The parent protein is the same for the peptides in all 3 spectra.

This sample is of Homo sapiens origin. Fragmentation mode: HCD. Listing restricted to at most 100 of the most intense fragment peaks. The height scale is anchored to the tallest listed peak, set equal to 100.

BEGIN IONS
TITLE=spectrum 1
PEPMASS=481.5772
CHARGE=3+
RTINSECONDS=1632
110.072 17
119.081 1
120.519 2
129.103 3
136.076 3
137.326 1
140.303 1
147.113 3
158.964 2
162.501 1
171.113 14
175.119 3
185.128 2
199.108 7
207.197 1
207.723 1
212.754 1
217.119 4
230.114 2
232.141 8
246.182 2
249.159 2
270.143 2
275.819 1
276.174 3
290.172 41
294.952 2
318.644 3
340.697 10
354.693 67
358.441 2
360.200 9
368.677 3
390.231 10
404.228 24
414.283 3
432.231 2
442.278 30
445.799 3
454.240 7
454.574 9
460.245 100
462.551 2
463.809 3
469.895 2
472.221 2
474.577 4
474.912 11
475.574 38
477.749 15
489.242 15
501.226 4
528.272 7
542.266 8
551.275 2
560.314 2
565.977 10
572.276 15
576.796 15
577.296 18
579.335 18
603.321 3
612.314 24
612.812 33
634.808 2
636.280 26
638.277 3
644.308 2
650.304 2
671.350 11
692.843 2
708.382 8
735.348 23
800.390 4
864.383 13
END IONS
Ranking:
#1 RTAIHEVM(+15.99)EQGR	99%
Matched peaks: Imm-H at 110.072, y1 at 175.119, int AI at 185.128, y2 at 232.141, b5^2 at 290.172, y5^2 at 318.644, b6^2 at 354.693, y3 at 360.200, b7^2 at 404.228, a4 at 414.283, b4 at 442.278, precursor-CH4SO^3 at 460.245, y4-NH3 at 472.221, precursor-H2O^3 at 475.574, b8^2 at 477.749, y4 at 489.242, y8^2 at 501.226, b9^2 at 542.266, y5-CH4SO at 572.276, b5 at 579.335, b11^2 at 634.808, y5 at 636.280, y6-CH4SO at 671.350, b6 at 708.382, y6 at 735.348, y7-CH4SO at 800.390, y7 at 864.383

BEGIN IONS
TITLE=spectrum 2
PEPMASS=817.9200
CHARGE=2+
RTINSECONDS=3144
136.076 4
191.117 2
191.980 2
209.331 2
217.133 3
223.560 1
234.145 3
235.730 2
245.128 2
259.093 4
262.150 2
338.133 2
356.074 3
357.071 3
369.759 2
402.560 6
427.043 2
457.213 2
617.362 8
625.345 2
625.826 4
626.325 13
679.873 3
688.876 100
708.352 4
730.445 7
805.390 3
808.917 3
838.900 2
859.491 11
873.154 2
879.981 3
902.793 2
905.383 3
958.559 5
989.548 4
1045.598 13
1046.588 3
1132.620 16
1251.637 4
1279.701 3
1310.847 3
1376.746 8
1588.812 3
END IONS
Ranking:
#1 EEPFSSVEIQAALSK	99%
Matched peaks: int PF-CO at 217.133, y2 at 234.145, int PF at 245.128, b2 at 259.093, b3-H2O at 338.133, y6 at 617.362, y13-H2O^2 at 679.873, y13^2 at 688.876, y7 at 730.445, precursor-H2O^2 at 808.917, y8 at 859.491, b8 at 905.383, y9 at 958.559, y10 at 1045.598, y11 at 1132.620, y12 at 1279.701, y13 at 1376.746

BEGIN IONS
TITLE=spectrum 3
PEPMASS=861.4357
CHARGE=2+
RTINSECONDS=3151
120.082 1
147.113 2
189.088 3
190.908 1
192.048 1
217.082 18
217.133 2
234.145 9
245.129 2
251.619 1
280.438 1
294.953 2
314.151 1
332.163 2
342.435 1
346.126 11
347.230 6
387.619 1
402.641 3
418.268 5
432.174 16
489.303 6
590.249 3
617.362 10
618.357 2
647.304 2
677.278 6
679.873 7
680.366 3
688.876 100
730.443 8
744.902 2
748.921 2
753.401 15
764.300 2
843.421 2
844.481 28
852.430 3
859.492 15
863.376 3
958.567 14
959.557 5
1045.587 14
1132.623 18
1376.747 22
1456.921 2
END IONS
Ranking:
#1 SEEPFSSVEIQAALSK	99%
Matched peaks: Imm-F at 120.082, y1 at 147.113, a2 at 189.088, b2 at 217.082, int PF-CO at 217.133, y2 at 234.145, int PF at 245.129, int PFS-H2O at 314.151, int PFS at 332.163, b3 at 346.126, y3 at 347.230, y4 at 418.268, y5 at 489.303, b5 at 590.249, y6 at 617.362, int PFSSVE at 647.304, b6 at 677.278, y13-H2O^2 at 679.873, y13-NH3^2 at 680.366, y13^2 at 688.876, y7 at 730.443, y14^2 at 753.401, b7 at 764.300, precursor-H2O^2 at 852.430, y8 at 859.492, b8 at 863.376, y9 at 958.567, y10 at 1045.587, y11 at 1132.623, y13 at 1376.747

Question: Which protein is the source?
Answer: DNA replication licensing factor MCM3 (MCM3, P25205).

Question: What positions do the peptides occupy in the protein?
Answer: RTAIHEVMEQGR (419-430), SEEPFSSVEIQAALSK (776-791), EEPFSSVEIQAALSK (777-791).

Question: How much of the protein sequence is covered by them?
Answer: The coverage comes to 28 of 808 residues, or 3%.